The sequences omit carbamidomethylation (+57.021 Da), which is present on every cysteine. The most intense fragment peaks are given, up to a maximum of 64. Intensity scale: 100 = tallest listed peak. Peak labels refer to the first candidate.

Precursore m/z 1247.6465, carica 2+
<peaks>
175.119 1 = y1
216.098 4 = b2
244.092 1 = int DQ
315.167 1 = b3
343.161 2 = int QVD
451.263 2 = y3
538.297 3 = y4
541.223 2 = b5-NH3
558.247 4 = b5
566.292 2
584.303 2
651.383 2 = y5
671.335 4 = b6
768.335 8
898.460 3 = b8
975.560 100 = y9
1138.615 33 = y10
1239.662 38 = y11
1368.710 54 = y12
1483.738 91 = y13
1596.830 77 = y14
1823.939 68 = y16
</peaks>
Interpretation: SQVDQLNLLDETYPGGLLSYIR
Certainty: 99%
Alternative assignments: none
Modifications: none
Formula: C111H176N28O37
Calculated mass: 2493.2751 Da
Mass error: +1.3 ppm
Bond coverage: 14 of 21
Protein: UTP-monosaccharide-1-phosphate uridylyltransferase (PPAR00522_LOCUS19656, A0A7S0VJK7)
Residues: 95-116

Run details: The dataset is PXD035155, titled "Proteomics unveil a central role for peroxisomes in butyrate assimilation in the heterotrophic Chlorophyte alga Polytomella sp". Taxon: Polytomella sp. SAG 198.80. The sample: strain: SAG 198.80; material: cells; medium: HBP medium with butyrate (1 gC/L); time: exponential growth phase. Peptides were produced with trypsin as the protease. MS used: Q Exactive HF.